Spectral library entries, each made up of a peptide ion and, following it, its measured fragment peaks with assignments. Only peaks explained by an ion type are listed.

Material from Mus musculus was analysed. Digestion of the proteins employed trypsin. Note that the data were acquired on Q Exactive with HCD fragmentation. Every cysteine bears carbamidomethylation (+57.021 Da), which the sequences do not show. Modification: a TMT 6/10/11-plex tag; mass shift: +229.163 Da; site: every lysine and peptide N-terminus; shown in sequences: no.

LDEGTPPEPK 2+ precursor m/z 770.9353
102.055 2 immonium E
227.103 3 int(PE)
230.170 64 cleaved tag
245.077 4 int(DE)
296.161 2 int(TPP)
315.260 9 a1
324.156 6 int(PPE)
343.255 14 b1
376.276 11 y1
398.743 3 y5^2+
458.282 49 b2
473.329 100 y2
559.329 6 a3
584.361 6 y3-H2O
587.325 13 b3
602.371 5 y3
644.345 18 b4
699.431 9 y4
717.399 18 a5
727.382 9 b5-H2O
745.393 20 b5
761.927 3 prec-H2O^2+
762.433 4 prec-H2O^2+ isotope
796.477 34 y5
954.544 2 y7
1068.540 6 b8
Certainty: very high